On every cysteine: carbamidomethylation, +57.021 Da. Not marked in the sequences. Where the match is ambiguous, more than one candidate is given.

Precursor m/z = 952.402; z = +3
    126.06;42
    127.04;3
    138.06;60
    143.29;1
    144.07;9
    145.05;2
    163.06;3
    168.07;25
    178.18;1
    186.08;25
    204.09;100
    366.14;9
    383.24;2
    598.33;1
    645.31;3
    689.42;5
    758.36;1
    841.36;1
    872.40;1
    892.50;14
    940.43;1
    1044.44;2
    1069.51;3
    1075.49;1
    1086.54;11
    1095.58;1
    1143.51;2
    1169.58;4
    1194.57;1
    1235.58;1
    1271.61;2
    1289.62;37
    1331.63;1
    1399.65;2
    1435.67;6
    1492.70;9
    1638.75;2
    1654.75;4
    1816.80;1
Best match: TLN(+1768.64)CSGAHVK - 0.90
Source protein: Disintegrin and metalloproteinase domain-containing protein 22 (Adam22, Q9R1V6)
Residues: 630-639
Protein's organism: Mus musculus
Order not fixed by the main ion series: T1-L2, S5-A7
Identified fragments: [(383.24, "y3"), (598.33, "y6"), (758.36, "y7"), (872.40, "y8"), (841.36, "b8"), (940.43, "b9"), (138.06, "HexNAc fragment oxonium"), (144.07, "HexNAc fragment oxonium"), (168.07, "HexNAc-2H2O oxonium"), (186.08, "HexNAc-H2O oxonium"), (204.09, "HexNAc oxonium"), (366.14, "HexHexNAc oxonium"), (645.31, "Y1²⁺"), (1086.54, "Y0"), (1289.62, "Y1"), (1435.67, "Y1+Fuc"), (1492.70, "Y2"), (1638.75, "Y2+Fuc"), (1654.75, "Y3"), (1816.80, "Y4")]

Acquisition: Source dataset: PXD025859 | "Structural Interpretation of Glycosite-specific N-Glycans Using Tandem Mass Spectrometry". The study develops StrucGP, an algorithm for interpreting site-specific N-glycan structures on intact glycopeptides from tandem mass spectra. Intact glycopeptides from mouse brain, Drosophila cells and a mixture of four standard glycoproteins were analysed, using different combinations of desalting and enrichment columns and exoglycosidase digestions (sialidase, fucosidase, hexosaminidase, galactosidase) to validate the structure assignments. Conditions of this sample: organism: Mus musculus; material: brain; treatment: untreated; extract: MAX glycopeptide enrichment. Protease used: trypsin. The fragmentation method was HCD, and the measurements were made on Orbitrap Fusion Lumos.